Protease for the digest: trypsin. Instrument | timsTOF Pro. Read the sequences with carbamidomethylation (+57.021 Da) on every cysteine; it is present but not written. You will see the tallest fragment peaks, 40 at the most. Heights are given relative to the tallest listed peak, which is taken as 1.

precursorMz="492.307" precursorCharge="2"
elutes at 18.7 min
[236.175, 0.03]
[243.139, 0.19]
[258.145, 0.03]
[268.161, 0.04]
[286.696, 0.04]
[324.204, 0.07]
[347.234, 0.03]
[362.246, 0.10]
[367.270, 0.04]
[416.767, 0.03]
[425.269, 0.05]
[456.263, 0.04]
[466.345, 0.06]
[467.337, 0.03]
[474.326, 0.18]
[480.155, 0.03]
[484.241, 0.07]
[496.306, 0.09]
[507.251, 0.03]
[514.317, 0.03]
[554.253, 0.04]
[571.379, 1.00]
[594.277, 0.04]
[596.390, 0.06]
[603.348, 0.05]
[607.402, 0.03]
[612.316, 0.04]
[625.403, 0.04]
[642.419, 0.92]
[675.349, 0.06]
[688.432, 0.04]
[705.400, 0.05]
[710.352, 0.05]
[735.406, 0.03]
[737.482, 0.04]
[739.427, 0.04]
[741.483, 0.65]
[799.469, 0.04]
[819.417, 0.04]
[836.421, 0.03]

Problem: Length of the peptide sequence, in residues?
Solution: Its length is 9 residues.

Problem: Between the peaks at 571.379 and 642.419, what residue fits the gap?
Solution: Peak-to-peak difference 71.040; matches alanine (A), residue mass 71.037.

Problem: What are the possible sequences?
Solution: ELVAPILTK
Est. probability: 99%

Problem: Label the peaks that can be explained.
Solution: y4 474.33, y5 571.38, y6 642.42, y7 741.48, y6-NH3 625.40, y7-H2O²⁺ 362.25

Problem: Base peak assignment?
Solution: The signal at m/z 571.379 is annotated y5: the last 5 residues (PILTK), charge 1+.

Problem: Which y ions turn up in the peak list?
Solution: y4, y5, y6 and y7.

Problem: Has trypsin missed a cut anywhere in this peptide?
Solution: Count: 0.